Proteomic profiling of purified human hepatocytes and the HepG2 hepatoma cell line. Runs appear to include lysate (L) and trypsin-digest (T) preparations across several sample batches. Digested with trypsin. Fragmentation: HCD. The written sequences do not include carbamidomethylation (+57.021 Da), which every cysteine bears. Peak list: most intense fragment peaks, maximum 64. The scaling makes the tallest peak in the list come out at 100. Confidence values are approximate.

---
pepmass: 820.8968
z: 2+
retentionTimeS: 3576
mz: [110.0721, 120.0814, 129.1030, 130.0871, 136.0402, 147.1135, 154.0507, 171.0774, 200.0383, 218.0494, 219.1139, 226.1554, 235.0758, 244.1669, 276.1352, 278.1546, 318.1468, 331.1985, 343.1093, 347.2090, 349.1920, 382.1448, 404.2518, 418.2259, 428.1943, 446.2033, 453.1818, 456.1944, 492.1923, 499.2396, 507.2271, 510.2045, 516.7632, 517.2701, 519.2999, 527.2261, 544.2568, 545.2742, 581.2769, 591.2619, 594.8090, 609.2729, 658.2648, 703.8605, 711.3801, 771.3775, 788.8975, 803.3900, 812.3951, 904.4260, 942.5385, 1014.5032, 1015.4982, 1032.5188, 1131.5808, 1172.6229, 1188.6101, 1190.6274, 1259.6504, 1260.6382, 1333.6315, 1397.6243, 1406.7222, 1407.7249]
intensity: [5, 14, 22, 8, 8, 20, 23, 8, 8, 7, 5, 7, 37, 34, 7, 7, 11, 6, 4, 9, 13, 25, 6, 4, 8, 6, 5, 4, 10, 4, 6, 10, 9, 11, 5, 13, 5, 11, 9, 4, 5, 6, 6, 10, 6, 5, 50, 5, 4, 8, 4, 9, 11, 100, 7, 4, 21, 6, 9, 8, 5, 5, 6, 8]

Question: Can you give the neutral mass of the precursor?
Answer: It comes to 1639.779 Da, via (m/z − 1.00728) × 2.

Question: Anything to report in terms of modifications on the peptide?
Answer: Yes, it bears oxidation on M2.

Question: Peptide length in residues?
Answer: 15 residues long.

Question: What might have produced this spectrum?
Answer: SM(ox)FAGVPTMRESSPK (secure)

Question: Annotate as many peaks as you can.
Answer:
| m/z | ion |
|---|---|
| 120.0814 | immonium F |
| 129.1030 | y1-H2O |
| 130.0871 | y1-NH3 |
| 147.1135 | y1 |
| 171.0774 | b2-CH4SO |
| 219.1139 | int(FA) |
| 226.1554 | y2-H2O |
| 235.0758 | b2 |
| 244.1669 | y2 |
| 276.1352 | int(FAG) |
| 318.1468 | b3-CH4SO |
| 331.1985 | y3 |
| 382.1448 | b3 |
| 446.2033 | b5-CH4SO |
| 453.1818 | b4 |
| 492.1923 | b5-H2O |
| 510.2045 | b5 |
| 516.7632 | y9^2 |
| 545.2742 | b6-CH4SO |
| 581.2769 | a6 |
| 591.2619 | b6-H2O |
| 594.8090 | y11^2 |
| 609.2729 | b6 |
| 703.8605 | y13^2 |
| 788.8975 | precursor-CH4SO^2 |
| 1014.5032 | y9-H2O |
| 1015.4982 | y9-NH3 |
| 1032.5188 | y9 |
| 1131.5808 | y10 |
| 1188.6101 | y11 |
| 1259.6504 | y12 |
| 1333.6315 | b13-CH4SO |
| 1397.6243 | b13 |
| 1406.7222 | y13 |
| 1407.7249 | y13 13C |

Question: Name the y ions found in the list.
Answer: y1, y2, y3, y9, y10, y11, y12 and y13.

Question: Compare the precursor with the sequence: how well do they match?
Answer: The m/z should be 820.8922 in theory, so the error is +5.6 ppm.